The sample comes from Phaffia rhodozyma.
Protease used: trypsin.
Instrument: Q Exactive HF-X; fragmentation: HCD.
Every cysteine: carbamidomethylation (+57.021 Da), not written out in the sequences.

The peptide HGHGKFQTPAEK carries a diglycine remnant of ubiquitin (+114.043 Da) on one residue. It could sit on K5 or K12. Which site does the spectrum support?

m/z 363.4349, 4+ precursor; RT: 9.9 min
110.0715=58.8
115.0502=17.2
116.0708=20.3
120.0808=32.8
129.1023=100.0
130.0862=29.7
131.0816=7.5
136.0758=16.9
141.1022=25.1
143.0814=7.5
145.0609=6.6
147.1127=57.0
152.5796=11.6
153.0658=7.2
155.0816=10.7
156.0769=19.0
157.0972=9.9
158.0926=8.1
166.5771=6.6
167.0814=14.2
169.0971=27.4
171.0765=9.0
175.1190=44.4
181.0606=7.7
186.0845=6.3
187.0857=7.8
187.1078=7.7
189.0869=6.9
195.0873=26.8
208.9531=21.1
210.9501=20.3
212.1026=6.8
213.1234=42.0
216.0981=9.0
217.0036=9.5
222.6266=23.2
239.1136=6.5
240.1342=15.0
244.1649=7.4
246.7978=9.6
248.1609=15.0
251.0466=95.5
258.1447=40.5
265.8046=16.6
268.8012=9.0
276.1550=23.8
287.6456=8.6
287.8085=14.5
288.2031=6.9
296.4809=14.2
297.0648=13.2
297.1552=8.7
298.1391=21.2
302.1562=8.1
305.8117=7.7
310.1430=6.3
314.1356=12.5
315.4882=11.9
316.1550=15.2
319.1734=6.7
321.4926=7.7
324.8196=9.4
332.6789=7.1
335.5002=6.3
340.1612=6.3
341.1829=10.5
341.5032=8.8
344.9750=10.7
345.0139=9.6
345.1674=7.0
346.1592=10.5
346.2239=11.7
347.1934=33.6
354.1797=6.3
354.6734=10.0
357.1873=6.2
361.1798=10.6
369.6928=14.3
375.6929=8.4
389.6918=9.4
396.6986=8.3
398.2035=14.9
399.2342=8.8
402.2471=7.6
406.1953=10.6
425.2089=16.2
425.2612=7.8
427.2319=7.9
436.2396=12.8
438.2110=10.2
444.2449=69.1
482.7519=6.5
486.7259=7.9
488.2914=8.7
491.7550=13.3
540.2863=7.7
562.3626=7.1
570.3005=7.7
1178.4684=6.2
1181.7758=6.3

The peptide is HGHGK[GG]FQTPAEK; the site is K5. When tested against y1 at 147.1127, y3 at 347.1934 and y4 at 444.2449, the placement at K5 holds and the placement at K12 does not.

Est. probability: 0.99
What each peak is: 147.1127 is y1 +K | 276.1550 is y2 +E | 347.1934 is y3 +A | 444.2449 is y4 +P | 222.6266 is y4++ | 195.0873 is b2 +HG | 166.5771 is b3++ +H | 316.1550 is b5++ +GK[GG] | 389.6918 is b6++ +F | 129.1023 is y1-H2O | 130.0862 is y1-NH3 | 258.1447 is y2-H2O | 314.1356 is b3-H2O | 186.0845 is b4-H2O++ | 298.1391 is internal PAE | 398.2035 is internal QTPA | 110.0715 is immonium H | 120.0808 is immonium F